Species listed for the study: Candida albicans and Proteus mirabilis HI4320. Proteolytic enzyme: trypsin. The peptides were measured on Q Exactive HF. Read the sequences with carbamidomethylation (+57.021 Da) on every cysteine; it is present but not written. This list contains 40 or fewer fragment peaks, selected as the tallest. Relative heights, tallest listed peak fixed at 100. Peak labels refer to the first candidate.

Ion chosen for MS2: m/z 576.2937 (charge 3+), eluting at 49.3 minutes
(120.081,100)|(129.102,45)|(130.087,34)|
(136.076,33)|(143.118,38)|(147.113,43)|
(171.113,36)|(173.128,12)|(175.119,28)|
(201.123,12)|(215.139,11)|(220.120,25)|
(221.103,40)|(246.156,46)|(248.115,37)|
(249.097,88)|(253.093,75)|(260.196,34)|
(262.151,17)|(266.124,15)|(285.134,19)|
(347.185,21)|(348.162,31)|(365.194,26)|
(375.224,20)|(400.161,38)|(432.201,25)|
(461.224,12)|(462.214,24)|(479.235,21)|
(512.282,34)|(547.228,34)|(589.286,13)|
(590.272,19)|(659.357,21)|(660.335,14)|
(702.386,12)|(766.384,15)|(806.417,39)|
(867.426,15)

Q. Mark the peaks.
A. {"imm F": 120.081, "b2-NH3": 249.097, "internal-HD": 253.093, "y1-H2O": 129.102, "y1": 147.113, "y6": 806.417, "internal-FHD": 400.161, "b2-H2O": 248.115, "y4": 512.282, "internal-FFHD": 547.228, "y2": 260.196, "y1-NH3": 130.087, "b3-NH3": 348.162, "b3": 365.194, "internal-FFH": 432.201, "b4-NH3": 462.214, "y5": 659.357, "b3-H2O": 347.185, "b4": 479.235, "y3": 375.224, "internal-FH": 285.134, "b5-NH3": 590.272, "b2": 266.124, "b5-H2O": 589.286, "b8^2": 461.224, "internal-TV-CO": 173.128, "internal-TV": 201.123}

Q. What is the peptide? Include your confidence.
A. QHVNQNTVFFHDLK 0.99